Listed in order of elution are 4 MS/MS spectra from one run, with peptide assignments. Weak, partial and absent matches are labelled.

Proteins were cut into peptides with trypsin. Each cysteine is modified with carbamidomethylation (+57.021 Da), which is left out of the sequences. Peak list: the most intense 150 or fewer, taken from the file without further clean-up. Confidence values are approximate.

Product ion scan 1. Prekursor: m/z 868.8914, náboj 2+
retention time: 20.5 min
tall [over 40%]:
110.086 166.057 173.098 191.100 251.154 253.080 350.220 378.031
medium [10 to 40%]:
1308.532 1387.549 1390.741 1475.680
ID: LHVHDENNECGIGDK (60%)
Fragment matches:
mz,ion
251.154,b2
350.220,b3
1387.549,y12
1475.680,b13

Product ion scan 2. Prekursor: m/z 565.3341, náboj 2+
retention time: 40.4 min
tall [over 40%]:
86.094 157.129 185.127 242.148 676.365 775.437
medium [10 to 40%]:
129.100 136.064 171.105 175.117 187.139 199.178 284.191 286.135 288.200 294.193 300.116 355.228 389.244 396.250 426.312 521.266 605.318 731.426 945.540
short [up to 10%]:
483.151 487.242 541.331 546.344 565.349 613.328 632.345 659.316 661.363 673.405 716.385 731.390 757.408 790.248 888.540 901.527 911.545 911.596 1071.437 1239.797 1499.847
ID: ALGLVATDTLR (99%)
Fragment matches:
mz,ion
86.094,immonium L/I
157.129,a2
175.117,y1
185.127,b2
242.148,b3
284.191,int. LGL
288.200,y2
355.228,b4
389.244,y3
487.242,y4-NH3
605.318,y5
659.316,y6-NH3
676.365,y6
757.408,y7-H2O
775.437,y7
888.540,y8
945.540,y9

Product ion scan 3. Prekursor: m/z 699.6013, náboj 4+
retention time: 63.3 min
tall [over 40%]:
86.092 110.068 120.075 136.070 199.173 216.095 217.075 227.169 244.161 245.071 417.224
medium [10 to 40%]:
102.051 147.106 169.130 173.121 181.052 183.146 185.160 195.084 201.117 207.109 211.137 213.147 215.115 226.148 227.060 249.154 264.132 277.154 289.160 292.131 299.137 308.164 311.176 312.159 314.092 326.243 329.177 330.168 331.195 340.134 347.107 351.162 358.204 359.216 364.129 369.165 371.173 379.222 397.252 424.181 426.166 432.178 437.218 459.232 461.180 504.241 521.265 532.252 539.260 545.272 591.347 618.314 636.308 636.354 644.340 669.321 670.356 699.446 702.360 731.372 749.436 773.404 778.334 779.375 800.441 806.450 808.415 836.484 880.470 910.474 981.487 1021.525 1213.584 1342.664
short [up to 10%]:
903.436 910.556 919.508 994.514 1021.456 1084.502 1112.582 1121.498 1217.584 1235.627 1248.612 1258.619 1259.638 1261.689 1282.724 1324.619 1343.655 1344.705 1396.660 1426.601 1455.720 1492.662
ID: ILVLYYSMYGHIETMAHAVADGANR (99%)
Fragment matches:
mz,ion
199.173,a2
227.169,b2
289.160,y2
326.243,b3
417.224,y4
532.252,y5
702.360,y7
773.404,y8
910.474,y9
981.487,y10
1213.584,y12
1235.627,y22++
1324.619,y13-H2O
1342.664,y13
1343.655,y13 isotope
1455.720,y14

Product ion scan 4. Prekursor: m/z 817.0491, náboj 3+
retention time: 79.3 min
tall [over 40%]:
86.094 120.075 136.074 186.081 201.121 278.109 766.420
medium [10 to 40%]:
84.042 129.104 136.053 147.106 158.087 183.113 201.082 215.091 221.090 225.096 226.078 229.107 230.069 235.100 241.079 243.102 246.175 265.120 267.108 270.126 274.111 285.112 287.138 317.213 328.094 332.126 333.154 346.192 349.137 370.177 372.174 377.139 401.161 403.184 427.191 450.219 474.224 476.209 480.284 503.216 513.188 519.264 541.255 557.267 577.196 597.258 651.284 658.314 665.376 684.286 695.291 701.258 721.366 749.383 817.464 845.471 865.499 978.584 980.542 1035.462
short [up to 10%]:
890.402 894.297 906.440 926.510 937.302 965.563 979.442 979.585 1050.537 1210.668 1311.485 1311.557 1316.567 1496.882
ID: NAGYTVDGGM[Oxidation]AEECIVTANYAVK (90%)
Fragment matches:
mz,ion
84.042,immonium E-H2O
86.094,immonium L/I
129.104,y1-H2O
136.074,immonium Y
147.106,y1
158.087,a2
186.081,b2
225.096,b3-H2O
226.078,b3-NH3
243.102,b3
246.175,y2
287.138,int. TAN
317.213,y3
480.284,y4
665.376,y6
749.383,y7-NH3
766.420,y7
865.499,y8
978.584,y9
979.585,y9 isotope
1311.485,b13